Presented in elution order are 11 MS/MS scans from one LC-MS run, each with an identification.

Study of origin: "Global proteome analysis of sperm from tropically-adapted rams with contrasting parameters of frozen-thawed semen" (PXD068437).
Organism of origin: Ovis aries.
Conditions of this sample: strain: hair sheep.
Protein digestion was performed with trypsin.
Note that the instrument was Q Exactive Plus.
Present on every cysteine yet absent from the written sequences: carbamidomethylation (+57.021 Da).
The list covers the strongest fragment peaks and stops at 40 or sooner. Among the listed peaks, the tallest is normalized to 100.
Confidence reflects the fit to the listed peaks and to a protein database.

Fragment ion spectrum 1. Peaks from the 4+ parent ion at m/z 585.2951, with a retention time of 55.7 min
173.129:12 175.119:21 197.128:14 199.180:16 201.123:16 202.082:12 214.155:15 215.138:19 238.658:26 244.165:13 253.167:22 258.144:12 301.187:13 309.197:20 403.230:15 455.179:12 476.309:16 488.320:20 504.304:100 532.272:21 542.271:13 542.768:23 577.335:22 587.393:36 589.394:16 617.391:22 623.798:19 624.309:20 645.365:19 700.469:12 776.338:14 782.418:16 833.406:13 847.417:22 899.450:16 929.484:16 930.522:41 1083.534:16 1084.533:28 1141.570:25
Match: IRPHLFFDDHMFHIEGAQK [90%]
PTMs: none
Intensity explained: 44%
Bond coverage: 8 of 18
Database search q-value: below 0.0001
Precursor neutral mass: 2337.151 Da
What each peak is: b3-H2O^2 175.119; b2-NH3 253.167; y2-NH3 258.144; b5^2 309.197; y4 403.230; a4 476.309; b4 504.304; y5 532.272; a5 589.394; b5 617.391; y6 645.365; y7 782.418; b13^2 847.417; y8 929.484; b9 1141.570

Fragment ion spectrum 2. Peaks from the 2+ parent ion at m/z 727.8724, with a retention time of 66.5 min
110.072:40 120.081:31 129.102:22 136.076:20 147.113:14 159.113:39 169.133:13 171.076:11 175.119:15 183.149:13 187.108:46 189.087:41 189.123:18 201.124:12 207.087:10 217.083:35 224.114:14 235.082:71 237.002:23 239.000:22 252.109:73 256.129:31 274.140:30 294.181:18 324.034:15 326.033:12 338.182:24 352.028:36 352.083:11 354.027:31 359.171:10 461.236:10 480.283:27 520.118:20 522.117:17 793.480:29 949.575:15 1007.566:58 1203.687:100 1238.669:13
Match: SESSDGVSLISVFK [90%]
PTMs: none
Intensity explained: 23%
Bond coverage: 6 of 13
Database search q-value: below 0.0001
Precursor neutral mass: 1453.730 Da
What each peak is: imm. F 120.081; y1-H2O 129.102; y1 147.113; a2 189.087; b2 217.083; y2 294.181; y4 480.283; y7 793.480; y9 949.575; y12 1238.669

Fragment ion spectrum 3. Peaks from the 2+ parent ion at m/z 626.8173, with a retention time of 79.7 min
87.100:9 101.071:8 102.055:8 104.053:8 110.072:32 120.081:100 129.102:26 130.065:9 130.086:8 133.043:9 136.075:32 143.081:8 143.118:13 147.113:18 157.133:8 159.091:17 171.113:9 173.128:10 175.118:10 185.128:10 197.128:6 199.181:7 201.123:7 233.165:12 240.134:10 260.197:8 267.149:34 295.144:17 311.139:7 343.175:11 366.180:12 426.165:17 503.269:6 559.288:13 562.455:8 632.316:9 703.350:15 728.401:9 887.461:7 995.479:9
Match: GSIYDFYFLK [90%]
PTMs: none
Intensity explained: 40%
Bond coverage: 3 of 9
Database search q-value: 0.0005
Precursor neutral mass: 1251.620 Da
What each peak is: imm. F 120.081; y1-H2O 129.102; y1-NH3 130.086; imm. Y 136.075; y1 147.113; b3-H2O 240.134; y2 260.197; internal-YDF 426.165; y7 995.479

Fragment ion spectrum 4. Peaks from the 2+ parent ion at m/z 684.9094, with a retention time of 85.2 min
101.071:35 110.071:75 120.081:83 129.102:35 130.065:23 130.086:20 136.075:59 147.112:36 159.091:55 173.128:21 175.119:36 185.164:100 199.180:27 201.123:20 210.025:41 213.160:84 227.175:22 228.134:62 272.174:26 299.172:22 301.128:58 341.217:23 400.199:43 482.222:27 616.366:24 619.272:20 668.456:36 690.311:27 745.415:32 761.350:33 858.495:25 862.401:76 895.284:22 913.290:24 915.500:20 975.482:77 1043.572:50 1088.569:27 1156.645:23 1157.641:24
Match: VLLGQLEQDLLK [99%]
PTMs: none
Intensity explained: 32%
Bond coverage: 6 of 11
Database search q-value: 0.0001
Precursor neutral mass: 1367.804 Da
What each peak is: imm. Q 101.071; y1-H2O 129.102; y1-NH3 130.086; y1 147.112; a2 185.164; b2 213.160; internal-LGQ 299.172; y5 616.366; y6 745.415; y7 858.495; y9 1043.572; y10 1156.645; y10 13C 1157.641

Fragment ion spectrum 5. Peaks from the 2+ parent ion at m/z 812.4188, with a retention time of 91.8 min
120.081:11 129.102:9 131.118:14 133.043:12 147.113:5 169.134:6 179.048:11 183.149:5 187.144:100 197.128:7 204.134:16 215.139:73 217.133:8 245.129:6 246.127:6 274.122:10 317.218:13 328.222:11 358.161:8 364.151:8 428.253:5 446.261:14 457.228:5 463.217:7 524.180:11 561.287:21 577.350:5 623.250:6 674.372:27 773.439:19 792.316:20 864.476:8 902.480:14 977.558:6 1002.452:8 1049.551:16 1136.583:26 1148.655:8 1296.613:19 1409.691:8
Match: TLLCSFEVLDELGK [99%]
PTMs: only the fixed ones
Intensity explained: 81%
Bond coverage: 12 of 13
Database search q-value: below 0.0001
Precursor neutral mass: 1622.823 Da
What each peak is: imm. F 120.081; y1-H2O 129.102; imm. C(cam) 133.043; y1 147.113; a2 187.144; b2-H2O 197.128; y2 204.134; b2 215.139; internal-LC-CO 246.127; internal-LC 274.122; y3 317.218; b3 328.222; internal-LDE 358.161; internal-SFE 364.151; y4-H2O 428.253; y4 446.261; internal-EVLD 457.228; internal-SFEV 463.217; internal-CSFE 524.180; y5 561.287; y6 674.372; y7 773.439; y8 902.480; y9 1049.551; y10 1136.583; y11 1296.613; y12 1409.691

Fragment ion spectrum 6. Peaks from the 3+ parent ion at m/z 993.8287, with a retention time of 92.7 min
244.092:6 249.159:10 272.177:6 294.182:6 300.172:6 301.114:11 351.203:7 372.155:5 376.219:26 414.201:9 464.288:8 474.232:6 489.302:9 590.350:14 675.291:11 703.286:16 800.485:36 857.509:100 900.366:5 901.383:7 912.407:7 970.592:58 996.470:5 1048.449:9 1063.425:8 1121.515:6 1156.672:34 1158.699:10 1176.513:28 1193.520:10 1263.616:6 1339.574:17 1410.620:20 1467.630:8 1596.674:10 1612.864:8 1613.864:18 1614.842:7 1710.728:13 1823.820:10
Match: LYECHPTFQYAGENLWLGPLTISAAK [99%]
PTMs: only the fixed ones
Intensity explained: 80%
Bond coverage: 16 of 25
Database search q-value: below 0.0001
Precursor neutral mass: 2978.464 Da
What each peak is: internal-EN 244.092; a2 249.159; internal-LW-CO 272.177; internal-LW 300.172; internal-GEN 301.114; y4 376.219; internal-PTFQ 474.232; y5 489.302; y6 590.350; a5 675.291; b5 703.286; y8 800.485; y9 857.509; b7 901.383; b15^2 912.407; y10 970.592; b8 1048.449; y11 1156.672; b9 1176.513; b10 1339.574; b11 1410.620; b12 1467.630; b13 1596.674; b14 1710.728; b15 1823.820

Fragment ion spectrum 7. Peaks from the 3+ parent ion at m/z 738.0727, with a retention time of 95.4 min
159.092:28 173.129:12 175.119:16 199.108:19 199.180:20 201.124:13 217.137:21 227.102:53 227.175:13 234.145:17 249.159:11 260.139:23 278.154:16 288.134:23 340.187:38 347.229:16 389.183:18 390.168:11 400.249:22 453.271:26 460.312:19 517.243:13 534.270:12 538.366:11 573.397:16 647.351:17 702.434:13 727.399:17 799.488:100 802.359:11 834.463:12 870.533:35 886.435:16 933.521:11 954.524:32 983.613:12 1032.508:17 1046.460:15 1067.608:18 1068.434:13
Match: IKLEQDVQILEQQLQQMK [90%]
PTMs: none
Intensity explained: 23%
Bond coverage: 7 of 17
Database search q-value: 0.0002
Protein match: Dynein regulatory complex protein 1 (JEQ12_013719, A0A836AIX7)
Precursor neutral mass: 2211.196 Da
What each peak is: b4-NH3^2 234.145; y2 278.154; y3-NH3 389.183; y4-NH3 517.243; y4 534.270; y5 647.351; b6 727.399; y7-NH3 886.435; b8 954.524; y8 1032.508; b9 1067.608

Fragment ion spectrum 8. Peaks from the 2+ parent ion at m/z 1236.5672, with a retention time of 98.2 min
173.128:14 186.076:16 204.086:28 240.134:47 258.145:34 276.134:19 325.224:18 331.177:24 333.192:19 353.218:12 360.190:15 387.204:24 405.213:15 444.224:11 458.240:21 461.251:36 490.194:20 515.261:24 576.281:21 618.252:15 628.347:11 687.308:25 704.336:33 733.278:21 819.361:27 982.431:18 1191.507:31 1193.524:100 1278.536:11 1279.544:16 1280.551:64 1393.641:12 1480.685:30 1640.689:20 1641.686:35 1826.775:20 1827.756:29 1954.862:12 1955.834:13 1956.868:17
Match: IGSIFGAWCSLSPNYDQDGAWK [99%]
PTMs: only the fixed ones
Intensity explained: 72%
Bond coverage: 14 of 21
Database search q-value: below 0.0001
Precursor neutral mass: 2471.120 Da
What each peak is: b3-H2O 240.134; b3 258.145; internal-FGA 276.134; y2 333.192; b4-H2O 353.218; y3-NH3 387.204; internal-GSIF 405.213; y4-NH3 444.224; y4 461.251; internal-PNYD 490.194; y5 576.281; internal-PNYDQ 618.252; b7-H2O 628.347; y6-NH3 687.308; y6 704.336; internal-PNYDQD 733.278; y7 819.361; y8 982.431; y10 1193.524; y11 1280.551; y12 1393.641; y13 1480.685; y14 1640.689; y14 13C 1641.686; y15 1826.775; y17 1954.862

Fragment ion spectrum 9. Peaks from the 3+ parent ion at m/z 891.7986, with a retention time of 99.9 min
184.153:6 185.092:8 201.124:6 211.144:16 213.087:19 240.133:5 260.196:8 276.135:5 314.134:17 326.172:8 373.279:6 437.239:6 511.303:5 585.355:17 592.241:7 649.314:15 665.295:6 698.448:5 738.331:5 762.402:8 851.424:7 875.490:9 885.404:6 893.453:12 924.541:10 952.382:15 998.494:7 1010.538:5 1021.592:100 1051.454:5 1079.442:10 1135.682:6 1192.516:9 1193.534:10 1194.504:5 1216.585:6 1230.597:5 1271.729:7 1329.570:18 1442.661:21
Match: PLPDTMFCAQQIHIPPELPDILK [90%]
PTMs: only the fixed ones
Intensity explained: 50%
Bond coverage: 8 of 22
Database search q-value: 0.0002
Protein match: Rhophilin associated tail protein 1 like (ROPN1L, A0AC11CAZ5)
Precursor neutral mass: 2672.374 Da
What each peak is: b2 211.144; y2 260.196; internal-PDT 314.134; internal-LPD 326.172; y3 373.279; internal-IPPE 437.239; y9^2 511.303; y5 585.355; internal-PDTMF 592.241; internal-PPELPD 649.314; y6 698.448; y8 924.541; y9 1021.592; y11 1271.729

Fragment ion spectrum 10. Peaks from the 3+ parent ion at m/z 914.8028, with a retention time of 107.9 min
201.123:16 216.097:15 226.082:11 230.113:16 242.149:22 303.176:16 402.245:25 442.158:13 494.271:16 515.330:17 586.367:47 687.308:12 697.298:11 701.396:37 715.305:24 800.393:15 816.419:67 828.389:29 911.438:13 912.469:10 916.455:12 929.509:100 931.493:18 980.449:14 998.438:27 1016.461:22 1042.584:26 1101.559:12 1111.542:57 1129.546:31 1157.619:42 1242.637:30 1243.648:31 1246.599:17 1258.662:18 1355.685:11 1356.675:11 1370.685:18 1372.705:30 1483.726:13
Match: EDIYGHLTSIIQNTDILDDAIVQR [99%]
PTMs: none
Intensity explained: 84%
Bond coverage: 16 of 23
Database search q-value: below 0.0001
Precursor neutral mass: 2741.387 Da
What each peak is: internal-SI 201.123; internal-NT 216.097; internal-IQ 242.149; y2 303.176; y3 402.245; y4 515.330; y5 586.367; a6 687.308; b6-H2O 697.298; y6 701.396; b6 715.305; a7 800.393; y7 816.419; b7 828.389; b8-H2O 911.438; y8-NH3 912.469; y8 929.509; b9 1016.461; y9 1042.584; a10 1101.559; b10-H2O 1111.542; b10 1129.546; y10 1157.619; b11 1242.637; b11 13C 1243.648; y11 1258.662; y12-NH3 1355.685; b12 1370.685; y12 1372.705; y13-NH3 1483.726

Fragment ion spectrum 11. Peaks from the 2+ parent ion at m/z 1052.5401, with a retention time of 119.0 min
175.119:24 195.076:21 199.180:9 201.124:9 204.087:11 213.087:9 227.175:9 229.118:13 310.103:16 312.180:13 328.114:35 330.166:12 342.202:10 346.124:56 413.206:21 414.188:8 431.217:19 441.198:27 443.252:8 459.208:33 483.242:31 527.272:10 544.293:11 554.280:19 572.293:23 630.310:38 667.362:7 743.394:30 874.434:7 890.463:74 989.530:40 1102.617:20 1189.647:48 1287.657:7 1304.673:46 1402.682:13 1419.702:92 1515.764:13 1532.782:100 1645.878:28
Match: ETDLLLDDSLVFLFGNHR [99%]
PTMs: none
Intensity explained: 88%
Bond coverage: 14 of 17
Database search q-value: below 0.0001
Precursor neutral mass: 2103.066 Da
What each peak is: y1 175.119; internal-LL-CO 199.180; internal-SL 201.124; b2-H2O 213.087; internal-LL 227.175; internal-DL 229.118; y2 312.180; b3-H2O 328.114; internal-TDL 330.166; internal-DLL 342.202; b3 346.124; b4-H2O 441.198; internal-TDLL 443.252; b4 459.208; y4 483.242; b5-H2O 554.280; b5 572.293; y5 630.310; b6-H2O 667.362; y6 743.394; y7 890.463; y8 989.530; y9 1102.617; y10 1189.647; y11-NH3 1287.657; y11 1304.673; y12-NH3 1402.682; y12 1419.702; y13-NH3 1515.764; y13 1532.782; y14 1645.878